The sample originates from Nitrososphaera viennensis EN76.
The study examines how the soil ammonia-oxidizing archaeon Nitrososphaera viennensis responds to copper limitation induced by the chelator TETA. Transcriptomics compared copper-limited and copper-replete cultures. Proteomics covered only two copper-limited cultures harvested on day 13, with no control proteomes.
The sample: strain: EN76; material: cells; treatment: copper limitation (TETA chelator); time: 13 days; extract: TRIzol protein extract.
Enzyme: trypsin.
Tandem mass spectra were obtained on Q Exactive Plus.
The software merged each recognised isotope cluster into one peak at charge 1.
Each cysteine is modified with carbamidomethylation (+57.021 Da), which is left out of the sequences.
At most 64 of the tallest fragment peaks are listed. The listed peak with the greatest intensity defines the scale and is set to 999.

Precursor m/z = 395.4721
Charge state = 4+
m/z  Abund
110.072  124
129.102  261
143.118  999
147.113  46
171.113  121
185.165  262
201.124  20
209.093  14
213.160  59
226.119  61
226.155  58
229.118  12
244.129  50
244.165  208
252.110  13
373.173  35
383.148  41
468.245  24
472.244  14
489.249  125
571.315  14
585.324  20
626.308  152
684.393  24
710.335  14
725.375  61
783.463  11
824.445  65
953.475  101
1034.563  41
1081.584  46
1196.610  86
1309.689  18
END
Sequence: GIVLDKEVVHGGMPK, 0.99
Calculated monoisotopic mass: 1577.8599 Da
Precursor mass error: -0.4 ppm
Bond coverage: 10 of 14
Species: Nitrososphaera viennensis
Measured neutral mass: 1577.859 Da
Peak identities: 147.113 y1, 244.165 y2, 489.249 y5, 626.308 y6, 725.375 y7, 824.445 y8, 1081.584 y10, 1196.610 y11, 1309.689 y12, 171.113 b2, 129.102 y1-H2O, 226.155 y2-H2O, 468.245 y9-H2O 2+, 143.118 a2, 185.165 internal IV-CO, 201.124 internal LD-CO, 213.160 internal IV, 229.118 internal LD, 244.129 internal DK, 252.110 internal HGG, 373.173 internal DKE, 383.148 internal HGGM, 110.072 H immonium